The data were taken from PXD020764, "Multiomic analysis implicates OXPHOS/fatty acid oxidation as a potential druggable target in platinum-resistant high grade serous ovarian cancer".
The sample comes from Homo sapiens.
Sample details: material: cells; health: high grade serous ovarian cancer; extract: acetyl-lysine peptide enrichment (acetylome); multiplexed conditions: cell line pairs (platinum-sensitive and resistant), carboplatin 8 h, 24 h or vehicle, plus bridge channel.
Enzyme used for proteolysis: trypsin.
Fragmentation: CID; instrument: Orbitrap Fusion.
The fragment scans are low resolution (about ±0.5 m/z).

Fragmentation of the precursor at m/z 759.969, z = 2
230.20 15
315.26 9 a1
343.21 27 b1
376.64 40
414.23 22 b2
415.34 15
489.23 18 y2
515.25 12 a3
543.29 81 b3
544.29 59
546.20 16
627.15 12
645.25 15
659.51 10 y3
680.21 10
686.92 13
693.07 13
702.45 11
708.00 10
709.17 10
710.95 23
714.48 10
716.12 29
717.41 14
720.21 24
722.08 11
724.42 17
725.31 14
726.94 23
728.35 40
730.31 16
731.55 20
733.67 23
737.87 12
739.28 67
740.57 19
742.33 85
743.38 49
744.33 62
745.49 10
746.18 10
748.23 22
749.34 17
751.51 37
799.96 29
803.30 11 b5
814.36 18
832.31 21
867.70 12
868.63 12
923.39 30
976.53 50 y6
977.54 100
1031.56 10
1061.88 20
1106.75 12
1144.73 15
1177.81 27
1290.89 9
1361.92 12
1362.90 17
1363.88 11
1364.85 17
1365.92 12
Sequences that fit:
- [+229.1629]-LAEPYGK[+42.0106]IK[+229.1629] 0.99
Backbone bonds with an ion: 6 of 8
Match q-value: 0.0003
Protein: Matrin-3 (MATR3, P43243)
Protein's organism: Homo sapiens
Order not fixed by the main ion series: P4-Y5, I8-K9